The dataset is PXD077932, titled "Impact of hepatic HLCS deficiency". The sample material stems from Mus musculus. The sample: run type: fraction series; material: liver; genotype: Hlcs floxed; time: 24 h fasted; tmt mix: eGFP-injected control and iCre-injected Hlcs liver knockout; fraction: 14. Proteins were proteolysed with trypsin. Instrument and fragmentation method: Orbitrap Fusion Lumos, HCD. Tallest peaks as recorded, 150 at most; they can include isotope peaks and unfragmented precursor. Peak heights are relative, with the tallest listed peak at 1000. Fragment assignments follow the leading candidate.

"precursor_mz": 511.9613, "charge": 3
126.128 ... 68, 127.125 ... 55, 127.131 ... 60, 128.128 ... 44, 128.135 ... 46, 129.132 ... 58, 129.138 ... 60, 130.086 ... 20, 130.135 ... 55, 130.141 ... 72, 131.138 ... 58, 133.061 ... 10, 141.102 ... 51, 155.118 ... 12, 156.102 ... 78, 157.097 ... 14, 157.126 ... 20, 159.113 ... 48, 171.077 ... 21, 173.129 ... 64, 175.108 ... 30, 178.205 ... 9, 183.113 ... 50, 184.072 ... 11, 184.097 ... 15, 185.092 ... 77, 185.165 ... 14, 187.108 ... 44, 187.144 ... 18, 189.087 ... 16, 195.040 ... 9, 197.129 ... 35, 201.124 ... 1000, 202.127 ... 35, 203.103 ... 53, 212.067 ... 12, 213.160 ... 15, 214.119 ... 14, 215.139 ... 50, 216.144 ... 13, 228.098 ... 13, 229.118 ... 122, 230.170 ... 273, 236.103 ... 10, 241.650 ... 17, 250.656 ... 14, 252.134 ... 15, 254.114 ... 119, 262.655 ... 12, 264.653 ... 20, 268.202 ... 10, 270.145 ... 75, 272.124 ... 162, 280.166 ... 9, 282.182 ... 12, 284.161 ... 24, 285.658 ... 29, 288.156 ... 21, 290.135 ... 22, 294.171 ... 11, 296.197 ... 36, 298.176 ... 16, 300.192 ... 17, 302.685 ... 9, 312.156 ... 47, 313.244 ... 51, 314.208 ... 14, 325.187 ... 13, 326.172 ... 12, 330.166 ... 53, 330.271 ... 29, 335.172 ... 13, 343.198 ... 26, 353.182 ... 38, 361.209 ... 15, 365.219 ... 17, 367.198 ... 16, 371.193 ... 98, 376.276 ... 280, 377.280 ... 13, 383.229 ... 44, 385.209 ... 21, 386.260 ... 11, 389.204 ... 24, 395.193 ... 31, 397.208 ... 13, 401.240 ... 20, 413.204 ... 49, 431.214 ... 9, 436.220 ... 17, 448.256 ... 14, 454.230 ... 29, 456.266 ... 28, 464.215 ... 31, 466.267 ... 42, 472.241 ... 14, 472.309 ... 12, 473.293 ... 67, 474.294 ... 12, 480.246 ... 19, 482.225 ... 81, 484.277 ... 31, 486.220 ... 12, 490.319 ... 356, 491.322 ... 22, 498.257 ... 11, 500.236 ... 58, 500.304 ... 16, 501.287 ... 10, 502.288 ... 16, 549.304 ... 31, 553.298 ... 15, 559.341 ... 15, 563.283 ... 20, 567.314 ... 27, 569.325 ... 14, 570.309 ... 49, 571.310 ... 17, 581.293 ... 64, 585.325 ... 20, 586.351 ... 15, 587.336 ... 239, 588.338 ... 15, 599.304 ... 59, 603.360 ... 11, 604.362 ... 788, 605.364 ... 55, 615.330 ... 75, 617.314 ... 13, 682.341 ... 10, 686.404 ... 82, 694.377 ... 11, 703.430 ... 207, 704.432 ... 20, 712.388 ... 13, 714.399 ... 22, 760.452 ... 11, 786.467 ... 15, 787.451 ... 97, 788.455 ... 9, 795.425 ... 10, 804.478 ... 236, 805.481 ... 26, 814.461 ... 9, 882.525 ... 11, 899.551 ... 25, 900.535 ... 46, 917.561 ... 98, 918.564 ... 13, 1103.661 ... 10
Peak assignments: y1 +K(tmt) = 376.276, y2 +N = 490.319, y3 +N = 604.362, y3++ = 302.685, y4 +V = 703.430, y5 +T = 804.478, y6 +L = 917.561, y8 +SV = 1103.661, b2 +DI = 229.118, b3 +T = 330.166, b4 +T = 431.214, b6 +SV = 617.314, y2-H2O = 472.309, y2-NH3 = 473.293, y3-H2O = 586.351, y3-NH3 = 587.336, y3-NH3++ = 294.171, y4-NH3 = 686.404, y5-H2O = 786.467, y5-NH3 = 787.451, y6-H2O = 899.551, y6-NH3 = 900.535, y7-NH3++ = 500.304, b3-H2O = 312.156, b4-H2O = 413.204, b5-H2O = 500.236, b6-H2O = 599.304, b7-H2O = 712.388, a2 = 201.124, internal-SV-CO = 159.113, internal-TS-H2O = 171.077, internal-TT-CO = 175.108, internal-TT-H2O = 185.092, internal-VL-CO = 185.165, internal-SV = 187.108, internal-IT-CO = 187.144, internal-TS = 189.087, internal-IT-H2O = 197.129, internal-TT = 203.103, internal-VL = 213.160, internal-VN = 214.119, internal-IT = 215.139, internal-TSV-H2O = 270.145, internal-TTS-H2O = 272.124, internal-SVL-H2O = 282.182, internal-TSV = 288.156, internal-TTS = 290.135, internal-VLT-H2O = 296.197, internal-SVL = 300.192, internal-VLT = 314.208, internal-TTSV = 389.204, internal-TSVL = 401.240, whole tag = 230.170, reporter ion = 126.128, reporter ion = 127.125, reporter ion = 127.131, reporter ion = 128.128, reporter ion = 128.135, reporter ion = 129.132, reporter ion = 129.138, reporter ion = 130.135, reporter ion = 130.141, reporter ion = 131.138, a2 isotope = 202.127, internal-IT isotope = 216.144, y1 isotope = 377.280, y2-NH3 isotope = 474.294, y2 isotope = 491.322, y3-NH3 isotope = 588.338, y3 isotope = 605.364, y4 isotope = 704.432, y5-NH3 isotope = 788.455, y5 isotope = 805.481, y6 isotope = 918.564
Likeliest peptide: DITTSVLTVNNK(tmt) - 99%
Molecular formula: C63[13C]4H117N16[15N]O23
Calculated monoisotopic mass: 1532.8613 Da
Error: +0.5 ppm
Explained intensity: 75%
Cleavages seen: 9 of 11
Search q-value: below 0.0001